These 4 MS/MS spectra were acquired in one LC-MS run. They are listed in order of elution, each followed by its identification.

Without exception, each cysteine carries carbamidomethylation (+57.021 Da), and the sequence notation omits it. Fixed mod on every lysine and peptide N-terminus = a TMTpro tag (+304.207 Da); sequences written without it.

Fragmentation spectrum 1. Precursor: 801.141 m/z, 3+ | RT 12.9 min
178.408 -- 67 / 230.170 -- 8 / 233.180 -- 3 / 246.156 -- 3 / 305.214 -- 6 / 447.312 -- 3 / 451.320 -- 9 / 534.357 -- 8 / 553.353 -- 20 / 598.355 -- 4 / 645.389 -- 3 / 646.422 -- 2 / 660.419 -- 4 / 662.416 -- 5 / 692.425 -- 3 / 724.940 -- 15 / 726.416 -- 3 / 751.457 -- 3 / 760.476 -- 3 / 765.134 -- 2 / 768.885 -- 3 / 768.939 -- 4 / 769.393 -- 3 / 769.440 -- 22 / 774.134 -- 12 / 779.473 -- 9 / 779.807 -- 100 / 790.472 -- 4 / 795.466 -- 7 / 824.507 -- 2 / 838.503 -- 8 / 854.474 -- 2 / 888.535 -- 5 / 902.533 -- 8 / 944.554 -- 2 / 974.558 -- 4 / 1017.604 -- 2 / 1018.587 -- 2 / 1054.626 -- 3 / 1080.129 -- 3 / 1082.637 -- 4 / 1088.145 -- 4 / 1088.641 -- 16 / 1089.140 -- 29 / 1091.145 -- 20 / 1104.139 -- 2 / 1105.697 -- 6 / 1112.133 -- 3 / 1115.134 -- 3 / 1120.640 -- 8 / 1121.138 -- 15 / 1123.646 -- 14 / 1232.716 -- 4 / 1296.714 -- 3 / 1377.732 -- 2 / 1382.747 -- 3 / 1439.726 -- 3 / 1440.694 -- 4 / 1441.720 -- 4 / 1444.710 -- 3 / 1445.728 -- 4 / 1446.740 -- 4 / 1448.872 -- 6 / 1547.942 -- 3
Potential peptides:
1) RKPDTIEVQQM(ox)K: 99%
Mods: oxidation on M11
Measured neutral mass: 2400.401 Da
Order taken from the database: R1-K2, P3-D4, T5-I6
Interpreted peaks: parent-CH4SO+++ 779.81, b4++ 553.35, b7++ 724.94, y1+ 451.32, b10++ 902.53, b9++ 838.50, y2-CH4SO+ 534.36, parent-NH3+++ 795.47, cleaved tag 305.21, b7+ 1448.87, b4+ 1105.70, y3-CH4SO+ 662.42, y8-CH4SO+ 1232.72, b6++ 660.42, y2+ 598.36, y4-CH4SO+ 790.47, b8+ 1547.94, y3+ 726.42, y8+ 1296.71, b2++ 447.31, y4+ 854.47, y6-CH4SO+ 1018.59

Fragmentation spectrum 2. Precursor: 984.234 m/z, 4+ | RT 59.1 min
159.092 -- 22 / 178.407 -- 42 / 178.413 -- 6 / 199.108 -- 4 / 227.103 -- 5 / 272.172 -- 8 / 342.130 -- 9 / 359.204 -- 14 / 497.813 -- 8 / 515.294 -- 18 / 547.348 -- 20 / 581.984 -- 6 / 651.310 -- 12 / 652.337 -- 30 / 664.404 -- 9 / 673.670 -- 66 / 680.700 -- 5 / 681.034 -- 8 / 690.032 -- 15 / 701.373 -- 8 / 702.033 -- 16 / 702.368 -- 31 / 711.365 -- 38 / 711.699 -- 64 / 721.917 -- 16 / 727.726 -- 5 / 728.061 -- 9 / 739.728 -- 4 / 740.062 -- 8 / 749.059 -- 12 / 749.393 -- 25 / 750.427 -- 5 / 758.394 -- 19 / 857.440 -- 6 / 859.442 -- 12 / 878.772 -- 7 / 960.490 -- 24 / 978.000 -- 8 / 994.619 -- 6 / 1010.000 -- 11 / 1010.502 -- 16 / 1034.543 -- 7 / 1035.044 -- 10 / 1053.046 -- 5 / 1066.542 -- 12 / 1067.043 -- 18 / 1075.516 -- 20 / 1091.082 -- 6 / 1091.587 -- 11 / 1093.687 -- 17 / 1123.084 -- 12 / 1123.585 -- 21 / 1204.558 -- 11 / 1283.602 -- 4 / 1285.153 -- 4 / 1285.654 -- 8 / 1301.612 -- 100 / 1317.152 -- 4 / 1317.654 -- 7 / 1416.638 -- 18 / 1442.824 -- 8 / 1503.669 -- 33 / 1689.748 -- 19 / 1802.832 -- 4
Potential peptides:
1) KQEVPHDGPM(ox)CDLLWSDPEDTTGWGVSPR: 99%
Mods: oxidation on M10
Measured neutral mass: 3932.907 Da
Order taken from the database: K1-E3, P5-H6, P9-M10, C11-D12, G25-V26, P28-R29
Interpreted peaks: y12+ 1301.61, b12+++ 673.67, b13+++ isotope 711.70, b13+++ 711.37, y14+ 1503.67, b14+++ isotope 749.39, y9+ 960.49, W immonium 159.09, b14++ isotope 1123.59, y10+ 1075.52, b4++ 547.35, y15+ 1689.75, y7+ 758.39, y13+ 1416.64, y5+ 515.29, b13++ isotope 1067.04, b4+ 1093.69, b12++ isotope 1010.50, b7++ 721.92, y3+ 359.20, y8+ 859.44, b14++ 1123.08, y12++ 651.31, b14+++ 749.06, b13++ 1066.54, b12++ 1010.00, y11+ 1204.56, b6++ 664.40, int(DPE) 342.13, y2+ 272.17, b3++ 497.81, y6+ 701.37, b7+ 1442.82, b17++ isotope 1317.65, b10+++ 581.98, b3+ 994.62, int(PE) 227.10, b8++ 750.43, y16+ 1802.83, int(PE-CO) 199.11, y12-H2O+ 1283.60, b17++ 1317.15

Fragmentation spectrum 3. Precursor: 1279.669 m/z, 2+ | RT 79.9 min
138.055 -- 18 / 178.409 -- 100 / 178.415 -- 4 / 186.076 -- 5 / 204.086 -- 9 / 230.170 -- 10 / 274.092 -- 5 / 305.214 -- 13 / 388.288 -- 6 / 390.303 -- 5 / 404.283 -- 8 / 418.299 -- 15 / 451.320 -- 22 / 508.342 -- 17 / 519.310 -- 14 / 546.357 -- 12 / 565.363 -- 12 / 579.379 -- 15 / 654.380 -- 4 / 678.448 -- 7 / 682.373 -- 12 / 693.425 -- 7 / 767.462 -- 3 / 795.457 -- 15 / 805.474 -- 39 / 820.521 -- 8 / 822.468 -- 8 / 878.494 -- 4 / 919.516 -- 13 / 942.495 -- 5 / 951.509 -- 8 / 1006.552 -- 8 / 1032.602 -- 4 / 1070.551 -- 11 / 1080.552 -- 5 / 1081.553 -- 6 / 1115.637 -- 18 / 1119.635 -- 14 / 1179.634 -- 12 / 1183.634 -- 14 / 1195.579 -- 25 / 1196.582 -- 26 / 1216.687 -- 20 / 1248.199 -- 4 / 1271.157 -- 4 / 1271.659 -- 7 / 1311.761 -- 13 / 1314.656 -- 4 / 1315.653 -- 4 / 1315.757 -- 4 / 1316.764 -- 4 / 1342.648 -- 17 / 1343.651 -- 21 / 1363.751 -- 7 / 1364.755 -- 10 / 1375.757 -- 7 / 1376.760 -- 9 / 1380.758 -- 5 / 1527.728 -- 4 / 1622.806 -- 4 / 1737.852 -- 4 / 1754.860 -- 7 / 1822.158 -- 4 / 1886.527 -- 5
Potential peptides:
1) LQFEEEDFPSLNPEAGK: 99%
Mods: only the fixed ones
Measured neutral mass: 2557.323 Da
Order taken from the database: P13-E14
Interpreted peaks: y5+ 805.47, b7+ isotope 1196.58, b7+ 1195.58, y1+ 451.32, b8+ isotope 1343.65, y9+ 1216.69, y2+ 508.34, b8+ 1342.65, y3+ 579.38, b1+ 418.30, y8+ 1119.64, y6+ 919.52, cleaved tag 305.21, b2+ 546.36, y10+ isotope 1364.76, b5+ 951.51, b4+ 822.47, parent-NH3++ isotope 1271.66, y10+ 1363.75, b3+ 693.43, a1+ 390.30, b6+ 1080.55, y7+ 1032.60, a8+ isotope 1315.65, parent-NH3++ 1271.16, a8+ 1314.66

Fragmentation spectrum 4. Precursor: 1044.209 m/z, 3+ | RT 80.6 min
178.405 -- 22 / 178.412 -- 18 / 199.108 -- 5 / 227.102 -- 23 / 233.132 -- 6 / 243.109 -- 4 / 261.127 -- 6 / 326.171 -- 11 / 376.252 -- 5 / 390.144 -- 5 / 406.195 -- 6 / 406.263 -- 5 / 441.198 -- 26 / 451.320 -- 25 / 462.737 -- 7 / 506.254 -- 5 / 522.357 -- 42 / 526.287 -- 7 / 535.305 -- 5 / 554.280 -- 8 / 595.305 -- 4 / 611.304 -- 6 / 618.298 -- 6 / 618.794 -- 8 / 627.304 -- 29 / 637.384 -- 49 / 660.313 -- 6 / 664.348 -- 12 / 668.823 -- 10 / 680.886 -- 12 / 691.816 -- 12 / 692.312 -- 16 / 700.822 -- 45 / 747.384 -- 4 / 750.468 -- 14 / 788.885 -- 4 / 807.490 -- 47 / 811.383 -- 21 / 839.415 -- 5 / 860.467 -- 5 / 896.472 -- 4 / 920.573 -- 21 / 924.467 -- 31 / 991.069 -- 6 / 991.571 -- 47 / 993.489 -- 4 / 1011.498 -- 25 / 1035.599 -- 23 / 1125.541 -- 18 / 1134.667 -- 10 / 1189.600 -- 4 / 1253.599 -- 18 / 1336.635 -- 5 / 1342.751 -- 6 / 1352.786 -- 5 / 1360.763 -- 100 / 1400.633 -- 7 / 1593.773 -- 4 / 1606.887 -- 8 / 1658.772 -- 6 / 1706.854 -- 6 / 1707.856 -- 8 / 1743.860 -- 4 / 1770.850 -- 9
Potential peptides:
1) TEEM(ox)LSNQM(ox)LSGIPEVDLGIDAK: 99%
Mods: oxidation on M4 and oxidation on M9
Measured neutral mass: 3129.605 Da
Order taken from the database: L10-I13, P14-E15
Interpreted peaks: y10+ 1360.76, y3+ 637.38, y5+ 807.49, y2+ 522.36, b5+ 924.47, int(PEVD) 441.20, b6+ 1011.50, y1+ 451.32, int(PE) 227.10, y7+ 1035.60, y6+ 920.57, b4+ 811.38, b7+ 1125.54, b8+ 1253.60, y4+ 750.47, y10++ 680.89, b3+ 664.35, int(PEV) 326.17, y8+ 1134.67, b13+ 1770.85, b13-CH4SO+ isotope 1707.86, int(PEVDL) 554.28, b9+ 1400.63, y10-H2O+ 1342.75, b13-CH4SO+ 1706.85, int(PEVDLG) 611.30, int(M(ox)L) 261.13, int(M(ox)L-CO) 233.13, b5-CH4SO+ 860.47, int(PE-CO) 199.11, b2+ 535.31, b9-CH4SO+ 1336.64, int(NQM(ox)) 390.14, b1+ 406.26, a5+ 896.47, b12-CH4SO+ 1593.77, b4-CH4SO+ 747.38, b6-H2O+ 993.49, int(NQ) 243.11, b8-CH4SO+ 1189.60

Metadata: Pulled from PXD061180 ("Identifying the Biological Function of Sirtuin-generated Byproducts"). The sample comes from Homo sapiens. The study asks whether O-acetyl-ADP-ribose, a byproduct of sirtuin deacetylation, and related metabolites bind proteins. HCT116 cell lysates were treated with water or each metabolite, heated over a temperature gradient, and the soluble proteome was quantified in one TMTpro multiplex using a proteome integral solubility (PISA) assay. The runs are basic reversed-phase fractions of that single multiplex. The sample: strain: HCT116; material: cell lysate; extract: soluble fraction after 48-58 °C heat gradient; multiplexed treatments: water control, O-acetyl-ADP-ribose, ADP-ribose, nicotinamide, NAD, AMP (1 mM each). Digestion enzyme: trypsin. Spectra were recorded on Orbitrap Fusion Lumos using HCD fragmentation.